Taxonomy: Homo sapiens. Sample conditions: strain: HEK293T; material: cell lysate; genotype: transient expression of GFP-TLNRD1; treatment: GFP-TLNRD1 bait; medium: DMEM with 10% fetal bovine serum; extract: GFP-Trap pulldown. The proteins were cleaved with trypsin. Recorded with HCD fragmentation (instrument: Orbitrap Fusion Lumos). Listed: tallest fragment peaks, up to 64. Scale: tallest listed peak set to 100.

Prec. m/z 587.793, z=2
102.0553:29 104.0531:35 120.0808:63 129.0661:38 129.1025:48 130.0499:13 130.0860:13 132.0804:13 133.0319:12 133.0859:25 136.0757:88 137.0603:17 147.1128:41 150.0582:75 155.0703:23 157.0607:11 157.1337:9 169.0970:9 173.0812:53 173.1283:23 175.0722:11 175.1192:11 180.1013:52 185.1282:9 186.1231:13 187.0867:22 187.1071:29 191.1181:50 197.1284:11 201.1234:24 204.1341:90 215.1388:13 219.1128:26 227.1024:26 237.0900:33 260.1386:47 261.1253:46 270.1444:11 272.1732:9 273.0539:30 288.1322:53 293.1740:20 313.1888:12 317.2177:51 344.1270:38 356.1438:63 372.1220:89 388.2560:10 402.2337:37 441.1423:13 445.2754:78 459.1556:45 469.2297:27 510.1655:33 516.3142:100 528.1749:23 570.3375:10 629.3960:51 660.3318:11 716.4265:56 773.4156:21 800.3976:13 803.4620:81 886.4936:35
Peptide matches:
  C[Pyro-carbamidomethyl]EVSSLAGALGK (more likely than not)
Ions assigned: imm. E at 102.06; internal-AG at 129.07; y(1)-H2O at 129.10; y(1)-NH3 at 130.09; y(1) at 147.11; internal-SS-H2O at 157.06; internal-LA-CO at 157.13; internal-SL-CO at 173.13; internal-SS at 175.07; internal-LA at 185.13; y(2)-H2O at 186.12; y(2)-NH3 at 187.11; internal-SL at 201.12; y(2) at 204.13; b(2) at 273.05; internal-LAGA at 313.19; y(3) at 317.22; a(3) at 344.13; b(3) at 372.12; y(4) at 388.26; y(9)++ at 402.23; b(4)-H2O at 441.14; y(5) at 445.28; b(4) at 459.16; y(6) at 516.31; b(5)-H2O at 528.17; y(7) at 629.40; y(8) at 716.43; y(9) at 803.46